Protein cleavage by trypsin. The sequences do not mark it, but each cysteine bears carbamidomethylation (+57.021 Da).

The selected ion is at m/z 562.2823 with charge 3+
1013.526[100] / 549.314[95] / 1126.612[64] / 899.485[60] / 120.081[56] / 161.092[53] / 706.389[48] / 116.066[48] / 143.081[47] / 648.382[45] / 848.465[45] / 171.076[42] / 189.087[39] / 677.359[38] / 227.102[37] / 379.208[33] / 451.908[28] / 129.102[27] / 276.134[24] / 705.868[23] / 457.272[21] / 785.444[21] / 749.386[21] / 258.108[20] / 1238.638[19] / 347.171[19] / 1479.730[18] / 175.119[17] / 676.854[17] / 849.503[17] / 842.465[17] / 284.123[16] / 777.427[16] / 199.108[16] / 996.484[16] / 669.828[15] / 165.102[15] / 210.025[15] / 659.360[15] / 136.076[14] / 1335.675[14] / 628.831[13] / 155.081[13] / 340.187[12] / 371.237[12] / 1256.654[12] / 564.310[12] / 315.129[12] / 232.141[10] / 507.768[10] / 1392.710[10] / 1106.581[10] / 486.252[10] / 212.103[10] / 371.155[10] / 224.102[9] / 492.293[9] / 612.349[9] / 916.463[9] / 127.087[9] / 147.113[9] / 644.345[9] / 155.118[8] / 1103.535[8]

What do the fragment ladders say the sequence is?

The precursor m/z of 562.2823 at charge 3+ translates to a neutral mass of 1683.825 Da.

y-ion ladder, read starting at the C-terminus, from H2O plus a proton (19.018):
y1 175.119: +156.101 = R
y2 232.141: +57.022 = G
y3 379.208: +147.067 = F
y4 492.293: +113.085 = L/I
y5 549.314: +57.021 = G
y6 648.382: +99.068 = V
y7 785.444: +137.062 = H
y8 842.465: +57.021 = G
y9 899.485: +57.020 = G
y10 1013.526: +114.041 = N
y11 1126.612: +113.086 = L/I
The last y ion falls 558.22 short of MH+, which corresponds to unidentified residues

From these steps alone: <gap 558.22>LNGGHVGLFGR. Any L could be I.

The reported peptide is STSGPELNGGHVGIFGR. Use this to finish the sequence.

558.22 Da is STSGPE, whose residues add up to 558.229.
Its calculated mass is 1683.833 Da, and the precursor gives 1683.825.

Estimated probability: 90%
Fragment matches: 175.119 [y1], 232.141 [y2], 379.208 [y3], 492.293 [y4], 549.314 [y5], 648.382 [y6], 785.444 [y7], 842.465 [y8], 899.485 [y9], 1013.526 [y10], 1126.612 [y11], 676.854 [y13²⁺], 189.087 [b2], 1238.638 [y12-NH3], 1335.675 [y13-NH3], 1392.710 [y14-NH3], 1479.730 [y15-NH3], 171.076 [b2-H2O], 258.108 [b3-H2O], 315.129 [b4-H2O], 161.092 [a2], 127.087 [int GP-CO], 155.081 [int GP], 199.108 [int PE-CO], 227.102 [int PE], 284.123 [int GPE], 340.187 [int PEL], 371.155 [int SGPE], 120.081 [Imm-F]